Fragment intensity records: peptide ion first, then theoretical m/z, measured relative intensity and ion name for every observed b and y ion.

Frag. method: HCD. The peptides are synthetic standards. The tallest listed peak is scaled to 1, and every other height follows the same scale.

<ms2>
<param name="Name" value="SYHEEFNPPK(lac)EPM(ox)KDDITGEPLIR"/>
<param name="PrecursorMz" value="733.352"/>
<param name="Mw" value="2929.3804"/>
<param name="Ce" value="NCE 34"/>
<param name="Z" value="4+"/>
<m_z>175.119 249.674 251.103 259.106 288.203 388.162 393.229 401.287 454.183 498.340 517.204 627.382 628.846 643.000 646.247 675.350 684.404 702.364 750.890 785.452 793.315 805.402 898.536 907.358 915.469 963.996 1004.411 1012.522 1013.563 1101.464 1128.589 1256.684 1430.622 1500.773</m_z>
<intensity>0.34 0.23 0.02 0.15 0.09 0.25 0.03 0.05 0.03 1.00 0.23 0.08 0.03 0.04 0.31 0.16 0.67 0.04 0.17 0.77 0.30 0.07 0.14 0.64 0.06 0.21 0.04 0.11 0.18 0.04 0.12 0.04 0.04 0.04</intensity>
<ion>"y1" "y4++" "b2" "b4++" "y2" "b3" "y7++" "y3" "b7++" "y4" "b4" "y5" "y11++" "y16+++" "b5" "y17+++" "y6" "y12++" "y13++" "y7" "b6" "y20+++" "y8" "b7" "y15++" "y16++" "b8" "y17++" "y9" "b9" "y10" "y11" "b11" "y13"</ion>
</ms2>

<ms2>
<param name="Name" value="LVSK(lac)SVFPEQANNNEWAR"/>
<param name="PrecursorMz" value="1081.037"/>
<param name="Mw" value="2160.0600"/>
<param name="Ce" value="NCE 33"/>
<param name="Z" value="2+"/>
<m_z>175.119 213.160 246.156 300.192 432.235 500.308 561.278 587.340 664.803 675.321 686.408 738.337 789.364 833.477 903.407 974.444 1102.502 1231.545 1328.598 1475.666 1574.735 1661.767 1948.915</m_z>
<intensity>0.09 0.06 0.04 0.05 0.07 0.02 0.03 0.03 0.03 0.04 0.01 0.03 0.03 0.01 0.06 0.11 0.09 0.05 1.00 0.48 0.09 0.11 0.01</intensity>
<ion>"y1" "b2" "y2" "b3" "y3" "b4" "y4" "b5" "y11++" "y5" "b6" "y12++" "y6" "b7" "y7" "y8" "y9" "y10" "y11" "y12" "y13" "y14" "y16"</ion>
</ms2>

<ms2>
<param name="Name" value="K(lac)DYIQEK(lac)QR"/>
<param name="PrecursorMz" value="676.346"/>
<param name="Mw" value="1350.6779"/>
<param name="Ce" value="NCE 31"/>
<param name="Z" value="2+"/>
<m_z>175.119 303.178 316.150 380.701 437.243 479.214 503.294 518.775 592.298 632.336 720.356 760.395 849.399 873.479 1036.542 1049.515 1151.569</m_z>
<intensity>0.32 0.14 0.85 0.02 0.02 0.79 0.24 0.04 0.03 0.37 0.01 1.00 0.01 0.45 0.46 0.01 0.31</intensity>
<ion>"y1" "y2" "b2" "y5++" "y6++" "b3" "y3" "y7++" "b4" "y4" "b5" "y5" "b6" "y6" "y7" "b7" "y8"</ion>
</ms2>